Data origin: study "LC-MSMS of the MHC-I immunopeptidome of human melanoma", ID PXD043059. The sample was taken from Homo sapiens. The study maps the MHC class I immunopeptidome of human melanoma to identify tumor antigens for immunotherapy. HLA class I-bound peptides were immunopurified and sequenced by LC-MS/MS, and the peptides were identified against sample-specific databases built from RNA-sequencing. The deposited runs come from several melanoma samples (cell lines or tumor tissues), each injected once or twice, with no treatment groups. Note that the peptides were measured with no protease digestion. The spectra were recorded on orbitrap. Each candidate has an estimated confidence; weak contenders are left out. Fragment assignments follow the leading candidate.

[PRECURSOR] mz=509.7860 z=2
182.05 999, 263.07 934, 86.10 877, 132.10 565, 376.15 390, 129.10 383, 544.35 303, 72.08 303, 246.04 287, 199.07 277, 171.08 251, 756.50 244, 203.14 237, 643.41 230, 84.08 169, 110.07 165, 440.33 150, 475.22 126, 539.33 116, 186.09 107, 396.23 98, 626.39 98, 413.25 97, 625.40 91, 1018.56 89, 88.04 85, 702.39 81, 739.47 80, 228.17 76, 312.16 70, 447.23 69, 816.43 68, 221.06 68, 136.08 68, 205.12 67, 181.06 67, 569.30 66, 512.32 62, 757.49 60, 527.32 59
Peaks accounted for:
y1: 132.10
y2: 203.14
y5: 544.35
y6: 643.41
y7: 756.50
b2: 263.07
b3: 376.15
b4: 475.22
b6: 702.39
b7: 816.43
y5-NH3: 527.32
y6-NH3: 626.39
y7-NH3: 739.47
b2-CH4SO: 199.07
b3-CH4SO: 312.16
a1: 88.04
a4: 447.23
parent: 1018.56
internal NA: 186.09
internal VK: 228.17
internal KVNA: 413.25
internal LVKV: 440.33
V immonium: 72.08
K-NH3 immonium: 84.08
L/I immonium: 86.10
Ranking:
* DM(+15.99)LVKVNAL, confident, 99%
PTMs: oxidation on M2 | Calculated monoisotopic mass: 1017.5529 Da | Mass error: +4.5 ppm | Bond coverage: 6 of 8 | Protein match: Caspase-2 (CASP2, P42575) | Order taken from the database: D1-M2, K5-V6